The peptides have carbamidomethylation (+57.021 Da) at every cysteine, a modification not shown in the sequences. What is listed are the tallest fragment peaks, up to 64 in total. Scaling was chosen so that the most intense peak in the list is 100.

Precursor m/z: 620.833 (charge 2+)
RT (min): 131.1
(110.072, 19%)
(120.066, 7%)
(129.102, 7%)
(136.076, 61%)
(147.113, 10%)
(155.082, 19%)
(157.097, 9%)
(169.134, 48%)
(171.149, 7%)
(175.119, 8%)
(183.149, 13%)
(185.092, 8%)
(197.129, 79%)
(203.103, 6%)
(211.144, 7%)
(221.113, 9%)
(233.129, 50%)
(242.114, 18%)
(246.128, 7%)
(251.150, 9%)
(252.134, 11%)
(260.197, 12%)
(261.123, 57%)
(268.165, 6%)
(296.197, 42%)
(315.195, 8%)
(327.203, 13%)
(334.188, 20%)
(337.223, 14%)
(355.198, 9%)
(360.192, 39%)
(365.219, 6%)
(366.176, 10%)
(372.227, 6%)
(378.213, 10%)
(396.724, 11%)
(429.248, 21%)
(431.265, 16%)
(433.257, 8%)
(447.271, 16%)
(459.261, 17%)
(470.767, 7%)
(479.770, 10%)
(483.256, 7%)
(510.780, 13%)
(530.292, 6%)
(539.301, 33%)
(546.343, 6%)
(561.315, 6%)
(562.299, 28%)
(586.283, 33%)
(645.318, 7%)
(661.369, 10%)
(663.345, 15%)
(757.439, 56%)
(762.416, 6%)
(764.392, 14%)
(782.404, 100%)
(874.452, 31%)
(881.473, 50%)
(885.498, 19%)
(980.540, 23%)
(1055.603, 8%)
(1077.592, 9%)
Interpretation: YPVVPVHLDTT - confident
PTMs: none
Chemical formula: C58H89N13O17
Monoisotopic mass: 1239.6499 Da
Explained intensity: 68%
Observed mass: 1239.651 Da
Stretches of unproven order: P5-V6, L8-D9
Assigned peaks: 120.07 [y1] | 221.11 [y2] | 586.28 [y5] | 782.40 [y7] | 881.47 [y8] | 980.54 [y9] | 1077.59 [y10] | 539.30 [y10++] | 261.12 [b2] | 360.19 [b3] | 459.26 [b4] | 396.72 [b7++] | 510.78 [b9++] | 203.10 [y2-H2O] | 764.39 [y7-H2O] | 530.29 [y10-H2O++] | 233.13 [a2] | 431.27 [a4] | 169.13 [PV-CO internal] | 197.13 [PV internal] | 251.15 [HL internal] | 296.20 [PVV internal] | 334.19 [PVH internal] | 366.18 [HLD internal] | 433.26 [VPVH internal] | 447.27 [PVHL internal] | 562.30 [PVHLD internal] | 663.35 [PVHLDT internal] | 110.07 [immonium H] | 136.08 [immonium Y]

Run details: This sample is of Homo sapiens origin. Sample details: material: colorectal tissue, microdissected cells (FFPE); clinical group: normal mucosa. Peptides were fragmented with HCD.